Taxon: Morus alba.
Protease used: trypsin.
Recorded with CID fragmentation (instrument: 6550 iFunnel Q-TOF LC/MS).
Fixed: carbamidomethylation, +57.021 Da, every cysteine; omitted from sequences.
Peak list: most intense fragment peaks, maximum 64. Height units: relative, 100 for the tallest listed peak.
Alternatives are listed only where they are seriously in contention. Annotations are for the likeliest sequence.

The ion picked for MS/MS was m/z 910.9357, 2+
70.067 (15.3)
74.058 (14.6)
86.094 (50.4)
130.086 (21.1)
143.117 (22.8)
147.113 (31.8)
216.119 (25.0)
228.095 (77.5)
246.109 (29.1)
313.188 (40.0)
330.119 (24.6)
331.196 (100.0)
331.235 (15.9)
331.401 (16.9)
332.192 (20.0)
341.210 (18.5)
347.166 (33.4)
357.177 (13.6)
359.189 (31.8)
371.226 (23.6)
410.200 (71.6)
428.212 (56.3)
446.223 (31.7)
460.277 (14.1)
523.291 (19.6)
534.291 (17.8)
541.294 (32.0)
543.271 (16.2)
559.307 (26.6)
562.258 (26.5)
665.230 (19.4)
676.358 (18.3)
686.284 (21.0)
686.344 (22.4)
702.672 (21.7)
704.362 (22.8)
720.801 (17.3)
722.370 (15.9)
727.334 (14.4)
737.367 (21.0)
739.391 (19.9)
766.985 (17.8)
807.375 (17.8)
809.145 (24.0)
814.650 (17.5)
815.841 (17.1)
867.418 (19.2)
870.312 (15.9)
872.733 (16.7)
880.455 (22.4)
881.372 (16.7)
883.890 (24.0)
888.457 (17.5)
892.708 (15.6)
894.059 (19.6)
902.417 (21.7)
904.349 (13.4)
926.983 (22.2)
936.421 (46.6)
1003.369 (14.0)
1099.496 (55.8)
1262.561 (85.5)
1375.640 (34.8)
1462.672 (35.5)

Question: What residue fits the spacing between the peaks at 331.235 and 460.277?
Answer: Gap of 129.042 observed, consistent with residue mass 129.043 for glutamate (E).

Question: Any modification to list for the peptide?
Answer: No, nothing to report.

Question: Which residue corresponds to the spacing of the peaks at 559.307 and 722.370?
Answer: The difference is 163.063, which corresponds to tyrosine (Y), residue mass 163.063.

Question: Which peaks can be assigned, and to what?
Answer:
147.113 y1+ +K
331.235 y3+ +AL
460.277 y4+ +E
676.358 y6+ +TD
936.421 y8+ +EM
1099.496 y9+ +Y
1262.561 y10+ +Y
1375.640 y11+ +L
1462.672 y12+ +S
867.418 y15++ +TGI
246.109 b3+ +STG
359.189 b4+ +I
446.223 b5+ +S
559.307 b6+ +L
722.370 b7+ +Y
130.086 y1-NH3+
228.095 b3-H2O+
428.212 b5-H2O+
541.294 b6-H2O+
704.362 b7-H2O+
331.196 a4+
902.417 parent-NH3++
371.226 int GISL
74.058 imm. T
86.094 imm. L/I

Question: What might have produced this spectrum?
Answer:
#1 STGISLYYEMTDEALK, very strong

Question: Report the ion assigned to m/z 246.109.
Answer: The peak at m/z 246.109 belongs to b3+, i.e. the first 3 residues (STG), charge 1+.